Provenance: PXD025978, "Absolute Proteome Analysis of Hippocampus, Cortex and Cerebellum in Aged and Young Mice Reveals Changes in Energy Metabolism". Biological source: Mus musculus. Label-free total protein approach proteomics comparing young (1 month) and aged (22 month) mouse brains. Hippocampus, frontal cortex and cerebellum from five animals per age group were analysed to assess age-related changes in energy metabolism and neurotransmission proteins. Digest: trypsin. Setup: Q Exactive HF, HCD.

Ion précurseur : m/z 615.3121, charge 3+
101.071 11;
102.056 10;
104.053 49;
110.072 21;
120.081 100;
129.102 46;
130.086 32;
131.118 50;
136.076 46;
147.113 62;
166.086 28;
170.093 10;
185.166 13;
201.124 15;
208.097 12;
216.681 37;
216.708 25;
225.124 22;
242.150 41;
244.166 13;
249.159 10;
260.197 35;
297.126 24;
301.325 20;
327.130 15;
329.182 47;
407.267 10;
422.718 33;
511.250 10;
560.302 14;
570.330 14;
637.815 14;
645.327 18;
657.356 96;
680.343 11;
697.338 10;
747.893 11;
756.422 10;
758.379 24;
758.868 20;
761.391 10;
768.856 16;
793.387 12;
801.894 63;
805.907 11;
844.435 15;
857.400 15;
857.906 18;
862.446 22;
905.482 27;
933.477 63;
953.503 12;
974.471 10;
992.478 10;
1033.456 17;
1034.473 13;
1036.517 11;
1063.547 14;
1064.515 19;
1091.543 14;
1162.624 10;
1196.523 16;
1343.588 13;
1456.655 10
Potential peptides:
  LQSPEVRSFDDYFLK (0.99)
Mods: none | Formula: C85H126N20O26 | Calculated monoisotopic mass: 1842.9152 Da | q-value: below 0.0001 | From protein: Metabotropic glutamate receptor 1 (Grm1, P97772) | Residues: 342-356 | Residues the ladder does not order: L1-Q2, P4-E5, V6-R7, S8-D11
Peaks accounted for:
imm Q 101.071
imm E 102.056
imm F 120.081
y1-H2O 129.102
y1-NH3 130.086
imm Y 136.076
y1 147.113
b2-NH3 225.124
b2 242.150
y2 260.197
b3 329.182
y3 407.267
y4 570.330
y10++ 645.327
y12++ 758.379
y13-NH3++ 793.387
y13++ 801.894
y8 1034.473